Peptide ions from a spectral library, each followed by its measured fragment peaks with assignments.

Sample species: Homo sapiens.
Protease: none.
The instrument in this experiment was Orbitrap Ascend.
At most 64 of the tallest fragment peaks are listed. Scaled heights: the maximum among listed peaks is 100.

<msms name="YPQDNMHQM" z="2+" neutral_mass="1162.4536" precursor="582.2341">
<mz>110.071 118.123 129.102 136.062 136.076 152.057 184.074 198.124 201.087 226.119 229.154 233.129 260.106 261.091 261.124 266.125 278.117 315.167 341.108 341.146 348.149 362.149 370.661 380.139 398.615 415.177 417.664 423.237 435.185 443.674 455.188 483.679 493.715 507.709 510.226 517.217 518.727 537.201 541.462 546.213 551.553 554.331 564.212 564.273 575.400 609.210 626.233 695.294 723.290 728.670 749.289 758.260 775.287 851.347 858.360 885.334 886.334 903.348 903.380 974.589 983.370 1000.399 1146.439 1163.448</mz>
<intensity>6 2 2 2 17 3 4 2 2 6 2 10 16 8 4 4 5 2 2 3 2 2 2 3 2 9 3 2 2 3 3 4 4 7 3 2 3 2 2 3 2 9 5 3 2 2 9 4 15 2 3 2 14 25 5 4 24 10 10 2 27 100 10 35</intensity>
<ion>"H immonium" "" "" "" "Y immonium" "" "" "int. PQ-CO" "" "int. PQ" "" "a2" "y2-H2O" "y2-NH3" "b2" "int. HQ" "y2" "" "" "int. PQD" "" "" "" "" "" "y3" "" "" "" "b7²⁺" "int. PQDN" "" "" "b8²⁺" "" "" "" "" "" "y4" "" "" "" "" "" "" "" "" "int. PQDNMH" "" "b6" "y6-NH3" "y6" "" "" "y7-H2O" "" "y7" "" "" "y8-NH3" "y8" "" ""</ion>
</msms>
Estimated confidence: 99%

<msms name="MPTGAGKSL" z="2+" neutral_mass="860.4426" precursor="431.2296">
<mz>118.122 121.065 129.102 133.086 135.035 139.073 149.045 151.041 165.091 171.113 173.128 181.097 186.124 199.108 201.106 201.124 208.953 210.950 219.135 223.093 225.043 229.099 275.101 287.133 291.156 305.135 309.168 314.182 320.919 324.987 326.966 327.166 330.147 341.018 343.016 344.975 347.231 351.072 359.028 361.026 377.138 395.152 401.325 404.249 413.129 413.163 413.196 415.035 415.230 422.222 452.947 475.286 502.258 512.283 527.970 532.310 541.607 615.345 625.321 633.358 643.337 712.400 730.410 827.402</mz>
<intensity>3 3 13 3 6 4 17 6 3 4 3 6 11 2 3 3 12 3 4 12 3 3 2 2 3 2 3 3 4 3 7 3 4 20 100 14 3 2 10 50 3 7 2 6 4 12 3 11 3 5 2 3 3 4 2 15 3 6 3 23 6 5 88 6</intensity>
<ion>"" "" "" "" "" "" "" "" "" "" "" "" "" "" "a2" "y2-H2O" "" "" "y2" "" "" "b2" "" "int. TGAG" "" "" "" "int. GAGK" "" "" "" "int. PTGA" "b3" "" "" "" "y3" "" "" "" "" "" "" "y4" "" "" "" "" "" "p-H2O²⁺" "" "y5" "" "int. PTGAGK" "" "y6" "" "y7-H2O" "b7-H2O" "y7" "" "y8-H2O" "y8" ""</ion>
</msms>
Estimated confidence: 99%